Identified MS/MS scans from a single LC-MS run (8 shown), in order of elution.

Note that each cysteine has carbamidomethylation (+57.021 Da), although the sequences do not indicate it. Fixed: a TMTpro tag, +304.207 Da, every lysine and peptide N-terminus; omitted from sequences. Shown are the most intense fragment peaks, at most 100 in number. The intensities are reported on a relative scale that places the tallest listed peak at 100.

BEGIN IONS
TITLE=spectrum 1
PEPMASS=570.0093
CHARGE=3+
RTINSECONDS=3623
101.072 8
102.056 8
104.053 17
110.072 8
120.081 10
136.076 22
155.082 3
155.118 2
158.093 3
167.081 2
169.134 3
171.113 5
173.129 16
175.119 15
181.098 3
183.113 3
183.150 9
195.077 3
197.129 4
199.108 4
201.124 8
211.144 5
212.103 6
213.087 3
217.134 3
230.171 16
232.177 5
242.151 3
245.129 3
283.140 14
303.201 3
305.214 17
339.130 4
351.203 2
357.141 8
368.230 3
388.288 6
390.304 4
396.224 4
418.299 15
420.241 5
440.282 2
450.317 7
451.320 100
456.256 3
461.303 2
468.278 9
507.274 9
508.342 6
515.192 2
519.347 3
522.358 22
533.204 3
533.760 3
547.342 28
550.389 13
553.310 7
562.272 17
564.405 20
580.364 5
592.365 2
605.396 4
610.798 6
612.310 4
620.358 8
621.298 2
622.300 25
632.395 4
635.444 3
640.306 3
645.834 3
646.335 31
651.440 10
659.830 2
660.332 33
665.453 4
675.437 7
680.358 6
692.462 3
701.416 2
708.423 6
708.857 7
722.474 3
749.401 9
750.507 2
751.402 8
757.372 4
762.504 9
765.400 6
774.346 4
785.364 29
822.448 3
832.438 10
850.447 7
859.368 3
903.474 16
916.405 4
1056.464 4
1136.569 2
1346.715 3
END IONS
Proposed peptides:
1) IEPGSDLQIK [near certain, 99%]
Elemental formula: C64[13C]14H132N14[15N]4O23; Monoisotopic mass: 1707.0064 Da; Precursor error: -0.2 ppm; Backbone bonds with an ion: 7 of 9; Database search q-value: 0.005
What each peak is: 101.072 -> Imm-Q, 102.056 -> Imm-E, 305.214 -> tag ion, 357.141 -> internal-PGSD, 390.304 -> a1, 418.299 -> b1, 451.320 -> y1, 519.347 -> a2, 547.342 -> b2, 564.405 -> y2, 675.437 -> y3-NH3, 692.462 -> y3, 701.416 -> b4, 903.474 -> b6

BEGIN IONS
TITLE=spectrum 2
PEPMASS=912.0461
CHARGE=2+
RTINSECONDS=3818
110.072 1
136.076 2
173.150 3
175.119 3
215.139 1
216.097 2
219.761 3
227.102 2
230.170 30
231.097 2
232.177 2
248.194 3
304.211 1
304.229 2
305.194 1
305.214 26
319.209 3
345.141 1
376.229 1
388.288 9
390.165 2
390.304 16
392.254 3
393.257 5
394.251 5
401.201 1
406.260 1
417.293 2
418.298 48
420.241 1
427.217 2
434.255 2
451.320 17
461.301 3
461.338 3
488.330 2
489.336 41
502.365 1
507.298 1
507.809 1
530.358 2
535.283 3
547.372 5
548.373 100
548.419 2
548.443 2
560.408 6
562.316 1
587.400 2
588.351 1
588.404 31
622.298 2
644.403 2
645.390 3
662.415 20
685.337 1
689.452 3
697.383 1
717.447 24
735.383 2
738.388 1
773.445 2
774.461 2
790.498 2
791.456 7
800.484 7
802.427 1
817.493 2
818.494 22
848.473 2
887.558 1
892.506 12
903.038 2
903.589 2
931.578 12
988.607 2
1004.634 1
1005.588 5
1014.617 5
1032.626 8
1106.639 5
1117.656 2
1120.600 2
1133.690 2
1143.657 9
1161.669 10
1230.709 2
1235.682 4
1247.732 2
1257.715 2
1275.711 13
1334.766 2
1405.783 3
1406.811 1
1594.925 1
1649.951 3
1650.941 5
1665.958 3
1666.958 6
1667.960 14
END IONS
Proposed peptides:
1) DSDIILVTNPK [near certain, 99%]
Elemental formula: C69[13C]14H141N15[15N]4O25; Monoisotopic mass: 1822.0697 Da; Precursor error: +4.4 ppm; Backbone bonds with an ion: 7 of 10; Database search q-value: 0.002
What each peak is: 305.214 -> tag ion, 420.241 -> b1, 451.320 -> y1, 530.358 -> y2-H2O, 548.373 -> y2, 622.298 -> b3, 644.403 -> y3-H2O, 645.390 -> y3-NH3, 662.415 -> y3, 735.383 -> b4, 848.473 -> b5, 903.038 -> prec-H2O++, 1143.657 -> b8-H2O, 1161.669 -> b8, 1275.711 -> b9

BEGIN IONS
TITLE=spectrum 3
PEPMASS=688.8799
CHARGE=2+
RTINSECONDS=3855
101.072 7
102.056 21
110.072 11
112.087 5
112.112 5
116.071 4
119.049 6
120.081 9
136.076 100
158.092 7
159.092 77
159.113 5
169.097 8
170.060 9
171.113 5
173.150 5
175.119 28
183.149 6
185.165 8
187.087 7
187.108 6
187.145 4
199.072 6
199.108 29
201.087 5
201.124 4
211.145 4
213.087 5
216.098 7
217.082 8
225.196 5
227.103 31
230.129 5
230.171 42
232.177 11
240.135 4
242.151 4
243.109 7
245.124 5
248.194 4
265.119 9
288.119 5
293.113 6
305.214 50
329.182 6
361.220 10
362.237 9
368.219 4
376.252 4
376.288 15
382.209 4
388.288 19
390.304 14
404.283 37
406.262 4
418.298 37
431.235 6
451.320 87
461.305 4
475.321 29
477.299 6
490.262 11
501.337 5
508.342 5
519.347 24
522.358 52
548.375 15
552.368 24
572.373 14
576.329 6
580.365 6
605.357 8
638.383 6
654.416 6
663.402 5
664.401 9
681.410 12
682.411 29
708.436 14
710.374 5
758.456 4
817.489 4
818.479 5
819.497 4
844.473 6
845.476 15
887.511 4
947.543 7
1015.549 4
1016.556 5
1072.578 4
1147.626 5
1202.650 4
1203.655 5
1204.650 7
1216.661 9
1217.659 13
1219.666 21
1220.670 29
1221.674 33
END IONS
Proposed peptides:
1) GPLWEEVSR [very likely, 90%]
Elemental formula: C56[13C]7H98N14[15N]2O18; Monoisotopic mass: 1375.7421 Da; Precursor error: +2.3 ppm; Backbone bonds with an ion: 6 of 8; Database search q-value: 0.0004
What each peak is: 102.056 -> Imm-E, 112.087 -> Imm-R-NH3, 158.092 -> y1-NH3, 159.092 -> Imm-W, 175.119 -> y1, 245.124 -> y2-NH3, 305.214 -> tag ion, 361.220 -> y3, 362.237 -> b1, 490.262 -> y4, 572.373 -> b3, 758.456 -> b4, 887.511 -> b5, 1016.556 -> b6, 1202.650 -> b8, 1203.655 -> b8 isotope, 1204.650 -> b8 2nd isotope

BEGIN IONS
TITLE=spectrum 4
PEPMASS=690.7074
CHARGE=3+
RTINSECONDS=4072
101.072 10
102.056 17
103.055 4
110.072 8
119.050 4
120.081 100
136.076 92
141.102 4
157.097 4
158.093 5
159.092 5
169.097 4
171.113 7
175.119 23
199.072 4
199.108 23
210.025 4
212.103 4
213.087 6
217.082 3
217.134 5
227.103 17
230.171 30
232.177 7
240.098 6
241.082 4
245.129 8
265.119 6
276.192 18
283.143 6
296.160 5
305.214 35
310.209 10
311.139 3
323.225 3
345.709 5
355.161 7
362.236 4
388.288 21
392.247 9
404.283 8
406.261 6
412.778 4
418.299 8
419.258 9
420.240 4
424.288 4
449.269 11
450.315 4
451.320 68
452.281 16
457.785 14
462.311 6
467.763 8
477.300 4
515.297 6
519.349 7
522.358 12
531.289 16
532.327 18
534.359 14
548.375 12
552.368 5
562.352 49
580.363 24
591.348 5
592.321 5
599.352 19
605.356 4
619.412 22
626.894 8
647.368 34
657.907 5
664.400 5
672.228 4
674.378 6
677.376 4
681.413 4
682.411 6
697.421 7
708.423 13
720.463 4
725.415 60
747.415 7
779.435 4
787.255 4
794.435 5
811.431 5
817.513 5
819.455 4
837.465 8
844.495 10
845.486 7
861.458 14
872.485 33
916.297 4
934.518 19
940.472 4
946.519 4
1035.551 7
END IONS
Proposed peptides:
1) SGIYFYTPEQEK [near certain, 99%]
Elemental formula: C84[13C]14H146N16[15N]4O28; Monoisotopic mass: 2069.0967 Da; Precursor error: +1.8 ppm; Backbone bonds with an ion: 11 of 11; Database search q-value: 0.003
What each peak is: 101.072 -> Imm-Q, 102.056 -> Imm-E, 120.081 -> Imm-F, 136.076 -> Imm-Y, 171.113 -> internal-GI, 199.108 -> internal-TP, 227.103 -> internal-PE, 265.119 -> internal-YT, 283.143 -> internal-YF-CO, 305.214 -> tag ion, 311.139 -> internal-YF, 345.709 -> y3-H2O++, 355.161 -> internal-PEQ, 392.247 -> b1, 449.269 -> b2, 451.320 -> y1, 467.763 -> y5++, 534.359 -> a3, 562.352 -> b3, 580.363 -> y2, 697.421 -> a4, 708.423 -> y3, 725.415 -> b4, 811.431 -> y10++, 819.455 -> y4-H2O, 837.465 -> y4, 844.495 -> a5, 872.485 -> b5, 934.518 -> y5, 1035.551 -> b6

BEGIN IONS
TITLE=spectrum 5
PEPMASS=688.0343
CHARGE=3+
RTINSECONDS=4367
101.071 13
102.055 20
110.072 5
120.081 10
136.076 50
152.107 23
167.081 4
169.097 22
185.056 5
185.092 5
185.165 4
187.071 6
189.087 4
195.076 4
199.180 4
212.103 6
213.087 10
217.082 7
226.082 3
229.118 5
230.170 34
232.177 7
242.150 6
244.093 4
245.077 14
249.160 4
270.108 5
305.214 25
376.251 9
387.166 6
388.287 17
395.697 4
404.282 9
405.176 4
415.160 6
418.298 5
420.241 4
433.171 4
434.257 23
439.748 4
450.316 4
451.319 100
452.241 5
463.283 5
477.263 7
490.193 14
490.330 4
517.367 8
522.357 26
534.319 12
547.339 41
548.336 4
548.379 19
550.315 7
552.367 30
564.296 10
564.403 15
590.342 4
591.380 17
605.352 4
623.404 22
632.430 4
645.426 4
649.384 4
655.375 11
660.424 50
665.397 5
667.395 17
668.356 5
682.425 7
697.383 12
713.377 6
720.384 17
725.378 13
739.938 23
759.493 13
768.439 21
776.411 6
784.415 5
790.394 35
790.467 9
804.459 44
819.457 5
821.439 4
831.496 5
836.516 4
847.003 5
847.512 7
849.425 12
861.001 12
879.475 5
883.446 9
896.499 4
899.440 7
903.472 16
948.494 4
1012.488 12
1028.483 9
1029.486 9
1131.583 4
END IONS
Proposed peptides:
1) GDSPELVEYIGM[Oxidation]K [very likely, 90%]
Elemental formula: C79[13C]14H150N16[15N]4O29S; Monoisotopic mass: 2061.0949 Da; Precursor error: -6.7 ppm; Backbone bonds with an ion: 7 of 12; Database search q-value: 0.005
What each peak is: 102.055 -> Imm-E, 136.076 -> Imm-Y, 305.214 -> tag ion, 451.319 -> y1, 477.263 -> b2, 564.296 -> b3, 591.380 -> y3-CH4SO, 655.375 -> y3, 784.415 -> y11-H2O++, 790.394 -> b5, 903.472 -> b6, 1131.583 -> b8

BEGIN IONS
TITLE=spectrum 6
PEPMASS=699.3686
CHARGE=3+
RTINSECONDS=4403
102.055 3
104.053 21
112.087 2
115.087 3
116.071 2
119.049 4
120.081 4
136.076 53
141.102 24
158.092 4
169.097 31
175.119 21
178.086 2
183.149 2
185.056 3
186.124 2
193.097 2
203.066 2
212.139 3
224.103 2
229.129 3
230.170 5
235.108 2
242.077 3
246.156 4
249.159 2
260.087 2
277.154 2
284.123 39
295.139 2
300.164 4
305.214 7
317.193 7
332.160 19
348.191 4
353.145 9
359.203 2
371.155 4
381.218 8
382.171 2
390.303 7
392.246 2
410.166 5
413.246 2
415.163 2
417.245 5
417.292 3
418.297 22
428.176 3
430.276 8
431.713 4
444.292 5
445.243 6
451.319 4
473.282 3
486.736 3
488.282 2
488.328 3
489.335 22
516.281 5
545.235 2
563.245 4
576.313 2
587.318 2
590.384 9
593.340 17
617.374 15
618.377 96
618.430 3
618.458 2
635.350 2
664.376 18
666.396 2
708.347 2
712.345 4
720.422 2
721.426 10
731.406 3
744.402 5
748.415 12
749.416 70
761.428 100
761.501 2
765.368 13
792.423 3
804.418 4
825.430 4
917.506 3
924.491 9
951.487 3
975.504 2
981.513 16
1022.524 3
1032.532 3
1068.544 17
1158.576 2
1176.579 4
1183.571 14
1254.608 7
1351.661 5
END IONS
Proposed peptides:
1) SSGGDGPLVAFGSTDGVIR [very likely, 90%]
Elemental formula: C84[13C]7H147N23[15N]2O31; Monoisotopic mass: 2095.0870 Da; Precursor error: -1.5 ppm; Backbone bonds with an ion: 9 of 18; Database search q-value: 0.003
What each peak is: 112.087 -> Imm-R-NH3, 120.081 -> Imm-F, 158.092 -> y1-NH3, 175.119 -> y1, 305.214 -> tag ion, 392.246 -> b1, 444.292 -> y4, 708.347 -> b5, 765.368 -> b6, 804.418 -> y8, 951.487 -> y9, 975.504 -> b8, 1022.524 -> y10

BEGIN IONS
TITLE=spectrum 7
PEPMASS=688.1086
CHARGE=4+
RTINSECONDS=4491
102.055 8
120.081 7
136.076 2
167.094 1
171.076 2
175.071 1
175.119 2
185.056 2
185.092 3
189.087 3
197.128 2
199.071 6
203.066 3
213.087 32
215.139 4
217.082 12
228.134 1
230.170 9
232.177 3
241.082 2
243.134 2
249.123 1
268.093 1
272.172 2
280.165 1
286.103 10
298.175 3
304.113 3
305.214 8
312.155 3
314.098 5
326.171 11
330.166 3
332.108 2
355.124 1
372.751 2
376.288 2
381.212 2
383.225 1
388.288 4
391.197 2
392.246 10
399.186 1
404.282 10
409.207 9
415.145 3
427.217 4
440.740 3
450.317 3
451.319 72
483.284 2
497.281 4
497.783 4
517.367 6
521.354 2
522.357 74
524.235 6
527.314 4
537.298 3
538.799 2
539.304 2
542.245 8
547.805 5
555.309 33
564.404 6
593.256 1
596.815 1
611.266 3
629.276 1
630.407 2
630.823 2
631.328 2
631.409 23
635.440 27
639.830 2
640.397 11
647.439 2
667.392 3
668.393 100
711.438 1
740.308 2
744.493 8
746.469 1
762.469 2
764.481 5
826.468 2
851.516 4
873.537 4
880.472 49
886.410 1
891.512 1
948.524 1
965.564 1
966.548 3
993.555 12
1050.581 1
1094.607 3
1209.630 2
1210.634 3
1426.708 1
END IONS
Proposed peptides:
1) VLNLEEGGAFTNSSAEDM[Oxidation]LK [very likely, 90%]
Elemental formula: C106[13C]14H195N25[15N]4O41S; Monoisotopic mass: 2748.4137 Da; Precursor error: -3.1 ppm; Backbone bonds with an ion: 9 of 19; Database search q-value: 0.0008
What each peak is: 102.055 -> Imm-E, 120.081 -> Imm-F, 305.214 -> tag ion, 376.288 -> a1, 404.282 -> b1, 451.319 -> y1, 517.367 -> b2, 564.404 -> y2, 631.409 -> b3, 647.439 -> y3-CH4SO, 711.438 -> y3, 744.493 -> b4, 762.469 -> y4-CH4SO, 826.468 -> y4, 873.537 -> b5, 891.512 -> y5-CH4SO

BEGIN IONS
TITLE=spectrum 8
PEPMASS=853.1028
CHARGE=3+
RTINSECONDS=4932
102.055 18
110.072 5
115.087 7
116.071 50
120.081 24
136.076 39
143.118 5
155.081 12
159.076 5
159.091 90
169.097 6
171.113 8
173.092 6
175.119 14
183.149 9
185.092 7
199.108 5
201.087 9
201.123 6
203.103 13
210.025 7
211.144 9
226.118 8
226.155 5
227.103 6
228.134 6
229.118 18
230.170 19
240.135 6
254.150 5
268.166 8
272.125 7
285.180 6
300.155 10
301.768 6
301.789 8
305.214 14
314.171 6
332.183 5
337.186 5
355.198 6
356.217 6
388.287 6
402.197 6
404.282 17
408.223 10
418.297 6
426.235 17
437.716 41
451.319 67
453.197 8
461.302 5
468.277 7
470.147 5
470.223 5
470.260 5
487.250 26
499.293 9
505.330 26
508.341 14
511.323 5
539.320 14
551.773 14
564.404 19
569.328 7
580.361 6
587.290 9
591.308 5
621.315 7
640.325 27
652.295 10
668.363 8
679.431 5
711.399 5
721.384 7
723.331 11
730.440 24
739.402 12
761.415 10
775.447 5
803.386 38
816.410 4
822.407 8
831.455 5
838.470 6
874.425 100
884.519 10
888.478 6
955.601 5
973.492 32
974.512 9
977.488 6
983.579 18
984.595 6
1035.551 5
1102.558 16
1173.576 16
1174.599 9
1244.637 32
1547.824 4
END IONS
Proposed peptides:
1) YGDYAVEAAWPLGSAIEAVSSP [very likely, 90%]
Elemental formula: C111[13C]7H174N24[15N]2O37; Monoisotopic mass: 2556.2709 Da; Precursor error: +6.1 ppm; Backbone bonds with an ion: 8 of 21; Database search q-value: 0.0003
What each peak is: 102.055 -> Imm-E, 116.071 -> y1, 136.076 -> Imm-Y, 159.091 -> Imm-W, 185.092 -> y2-H2O, 203.103 -> y2, 268.166 -> internal-PLG, 272.125 -> y3-H2O, 300.155 -> internal-AVE, 305.214 -> tag ion, 314.171 -> internal-AIE, 355.198 -> internal-PLGS, 426.235 -> internal-PLGSA, 468.277 -> b1, 539.320 -> internal-PLGSAI, 640.325 -> b3, 803.386 -> b4, 874.425 -> b5, 973.492 -> b6, 1173.576 -> b8

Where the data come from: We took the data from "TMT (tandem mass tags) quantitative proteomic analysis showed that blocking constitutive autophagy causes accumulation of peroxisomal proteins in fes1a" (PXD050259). Biological source: Arabidopsis thaliana. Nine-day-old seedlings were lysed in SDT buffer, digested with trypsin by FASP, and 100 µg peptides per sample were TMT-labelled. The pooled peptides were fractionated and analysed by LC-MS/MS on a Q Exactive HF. Sample conditions: material: seedlings; medium: MS solid medium. Proteolysis was carried out with trypsin. Instrument: Q Exactive HF, HCD.